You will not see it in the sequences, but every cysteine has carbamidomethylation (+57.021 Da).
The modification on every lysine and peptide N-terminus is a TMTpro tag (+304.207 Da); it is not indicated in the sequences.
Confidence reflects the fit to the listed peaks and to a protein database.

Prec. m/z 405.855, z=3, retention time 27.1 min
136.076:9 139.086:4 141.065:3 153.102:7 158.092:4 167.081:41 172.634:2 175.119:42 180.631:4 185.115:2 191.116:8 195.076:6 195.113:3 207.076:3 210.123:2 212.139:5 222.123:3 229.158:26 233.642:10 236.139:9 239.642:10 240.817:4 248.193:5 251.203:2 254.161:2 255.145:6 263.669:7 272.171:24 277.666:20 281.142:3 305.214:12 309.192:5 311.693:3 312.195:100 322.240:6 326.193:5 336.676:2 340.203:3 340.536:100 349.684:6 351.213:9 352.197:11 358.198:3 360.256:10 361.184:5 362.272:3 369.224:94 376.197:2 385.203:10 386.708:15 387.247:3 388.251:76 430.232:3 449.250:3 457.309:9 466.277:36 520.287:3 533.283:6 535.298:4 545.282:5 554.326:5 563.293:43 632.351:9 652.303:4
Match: T[Phospho]PS[Phospho]PPPR (99%)
Matched intensity: 31%
Backbone bonds with an ion: 4 of 6
Species: Homo sapiens
Neutral mass: 1214.543 Da
Matched peaks: [(369.224, "y3"), (175.119, "y1"), (466.277, "y4"), (272.171, "y2"), (305.214, "whole tag"), (352.197, "y3-NH3"), (233.642, "y4 2+"), (351.213, "y3-H2O"), (632.351, "y6-H3PO4"), (255.145, "y2-NH3"), (535.298, "y5-H3PO4"), (652.303, "b3-H3PO4"), (158.092, "y1-NH3"), (449.250, "y4-NH3"), (254.161, "y2-H2O"), (185.115, "y3 2+")]

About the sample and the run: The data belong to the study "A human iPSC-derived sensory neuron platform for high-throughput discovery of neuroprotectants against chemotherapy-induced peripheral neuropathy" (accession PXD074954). Derived from Homo sapiens. Recorded for this sample: run type: fraction series; extract: Fe-NTA phosphopeptide enrichment; fraction: 17. The proteins underwent trypsin digestion. Instrument used: Orbitrap Ascend. Fragmentation used: HCD.